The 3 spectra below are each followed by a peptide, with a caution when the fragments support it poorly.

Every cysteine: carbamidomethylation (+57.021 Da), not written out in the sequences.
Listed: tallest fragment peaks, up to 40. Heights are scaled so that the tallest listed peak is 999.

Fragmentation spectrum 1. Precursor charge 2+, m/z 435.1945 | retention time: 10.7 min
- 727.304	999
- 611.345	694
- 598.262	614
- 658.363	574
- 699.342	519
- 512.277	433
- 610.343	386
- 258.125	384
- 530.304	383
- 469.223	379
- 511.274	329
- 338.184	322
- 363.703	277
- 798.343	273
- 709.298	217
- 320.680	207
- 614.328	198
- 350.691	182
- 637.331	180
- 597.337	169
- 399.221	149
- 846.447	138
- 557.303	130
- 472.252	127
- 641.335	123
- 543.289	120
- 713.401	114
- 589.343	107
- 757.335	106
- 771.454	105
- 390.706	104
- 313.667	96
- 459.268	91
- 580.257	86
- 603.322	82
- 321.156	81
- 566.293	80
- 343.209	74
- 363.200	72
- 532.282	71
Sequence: AAEEMYR
Estimated confidence: almost certain
Identified fragments: 321.156 y2-NH3, 338.184 y2, 469.223 y3, 580.257 y4-H2O, 598.262 y4, 709.298 y5-H2O, 727.304 y5, 798.343 y6

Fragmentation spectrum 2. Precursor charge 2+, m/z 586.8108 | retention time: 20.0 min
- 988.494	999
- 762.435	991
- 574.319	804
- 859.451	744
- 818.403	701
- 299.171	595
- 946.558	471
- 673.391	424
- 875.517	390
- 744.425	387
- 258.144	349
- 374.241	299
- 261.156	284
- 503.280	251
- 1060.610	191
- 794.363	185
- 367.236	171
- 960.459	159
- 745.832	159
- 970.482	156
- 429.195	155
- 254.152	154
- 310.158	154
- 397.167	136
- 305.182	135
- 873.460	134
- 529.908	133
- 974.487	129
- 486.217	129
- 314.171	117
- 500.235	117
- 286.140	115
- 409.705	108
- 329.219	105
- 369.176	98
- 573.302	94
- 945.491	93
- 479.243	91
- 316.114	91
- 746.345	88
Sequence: ALEDAVAELNK
Estimated confidence: about even
Other contenders: ALEDAVAEINK, about even
Identified fragments (top candidate): 261.156 y2, 286.140 internal DAV, 314.171 b3, 316.114 internal EDA, 374.241 y3, 429.195 b4, 500.235 b5, 503.280 y4, 574.319 y5, 673.391 y6, 744.425 y7, 859.451 y8, 970.482 y9-H2O, 988.494 y9
Apparently also in the isolation window: INALGSVTIASK (2+, m/z 587.35): 299.171 b3, 305.182 y3, 762.435 y8, 875.517 y9, 946.558 y10

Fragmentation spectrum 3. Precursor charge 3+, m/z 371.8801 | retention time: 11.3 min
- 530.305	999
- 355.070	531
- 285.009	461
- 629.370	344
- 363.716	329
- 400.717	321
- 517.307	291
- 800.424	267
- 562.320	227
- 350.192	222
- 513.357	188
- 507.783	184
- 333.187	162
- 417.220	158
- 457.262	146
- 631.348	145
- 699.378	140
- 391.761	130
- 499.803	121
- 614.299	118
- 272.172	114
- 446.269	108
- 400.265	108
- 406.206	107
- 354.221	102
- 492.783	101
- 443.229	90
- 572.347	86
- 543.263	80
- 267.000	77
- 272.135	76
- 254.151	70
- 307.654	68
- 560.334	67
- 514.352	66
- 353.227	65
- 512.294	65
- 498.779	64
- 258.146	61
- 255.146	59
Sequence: VTITHSSGLAK
Estimated confidence: almost certain
Identified fragments: 258.146 internal SGL, 350.192 y7^2, 400.717 y8^2, 457.262 y9^2, 498.779 y10-H2O^2, 507.783 y10^2, 562.320 y6, 699.378 y7, 800.424 y8

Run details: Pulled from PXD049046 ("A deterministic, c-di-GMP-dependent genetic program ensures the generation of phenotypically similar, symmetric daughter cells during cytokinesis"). The sample was taken from Myxococcus xanthus. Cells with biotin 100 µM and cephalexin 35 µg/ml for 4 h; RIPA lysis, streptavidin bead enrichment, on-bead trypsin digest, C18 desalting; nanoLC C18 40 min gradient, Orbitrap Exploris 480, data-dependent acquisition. Protein cleavage by trypsin. The mass spectrometer used was Orbitrap Exploris 480, with HCD as the fragmentation method.